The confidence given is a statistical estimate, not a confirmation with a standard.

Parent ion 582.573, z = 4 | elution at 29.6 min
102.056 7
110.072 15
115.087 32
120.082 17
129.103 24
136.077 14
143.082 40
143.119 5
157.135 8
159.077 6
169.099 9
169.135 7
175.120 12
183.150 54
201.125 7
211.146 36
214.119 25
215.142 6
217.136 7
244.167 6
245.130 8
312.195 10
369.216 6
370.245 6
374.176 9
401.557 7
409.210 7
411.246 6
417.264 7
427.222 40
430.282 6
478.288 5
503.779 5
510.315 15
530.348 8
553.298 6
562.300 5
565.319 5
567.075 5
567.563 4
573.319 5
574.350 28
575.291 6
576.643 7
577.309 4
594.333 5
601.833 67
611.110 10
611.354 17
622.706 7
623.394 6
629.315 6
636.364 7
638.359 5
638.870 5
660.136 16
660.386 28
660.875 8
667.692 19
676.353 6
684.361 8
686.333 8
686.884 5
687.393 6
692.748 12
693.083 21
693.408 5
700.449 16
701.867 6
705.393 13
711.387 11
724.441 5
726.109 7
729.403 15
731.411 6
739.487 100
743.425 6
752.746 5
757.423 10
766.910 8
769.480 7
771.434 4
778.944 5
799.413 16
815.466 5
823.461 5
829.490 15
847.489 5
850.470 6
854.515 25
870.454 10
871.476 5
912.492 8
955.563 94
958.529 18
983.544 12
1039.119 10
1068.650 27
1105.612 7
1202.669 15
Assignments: 102.056 = immonium E; 110.072 = immonium H; 115.087 = a2; 120.082 = immonium F; 136.077 = immonium Y; 143.082 = b2; 175.120 = y1; 214.119 = b3; 401.557 = y10 3+; 417.264 = y3; 530.348 = y4; 553.298 = y9 2+; 565.319 = y15 3+; 594.333 = y16 3+; 601.833 = y10 2+; 667.692 = y18 3+; 676.353 = b14-H2O 2+; 686.884 = y12 2+; 700.449 = y6; 705.393 = y19 3+; 743.425 = y13 2+; 752.746 = y21 3+; 778.944 = y14 2+; 829.490 = y7; 847.489 = y15 2+; 958.529 = y8; 1105.612 = y9; 1202.669 = y10
Proposed sequence: AAALGYSHALGIPFEEGLIKNR
Confidence: 99%
Alternatives: none
PTMs: none
Theoretical neutral mass: 2326.2434 Da
Explained intensity: 30%
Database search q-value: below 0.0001
Source protein: Amidophosphoribosyltransferase (purF, A0A8S0X4Q0)
Protein positions: 296-317
Taxon: Acididesulfobacillus acetoxydans
Order not shown by the fragments: G5-Y6, G11-I12, G17-L18, K20-N21

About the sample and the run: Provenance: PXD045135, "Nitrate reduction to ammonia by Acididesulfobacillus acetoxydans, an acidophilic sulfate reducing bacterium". Species of origin: Acididesulfobacillus acetoxydans. Conditions of this sample: strain: DSM 29876; material: cells; medium: anoxic basal medium with glycerol and yeast extract; time: mid-exponential phase; treatment: sulfate as electron acceptor (20 mM sulfate). Digestion was done with trypsin. Precursors were fragmented using HCD; instrument: Orbitrap Exploris 480.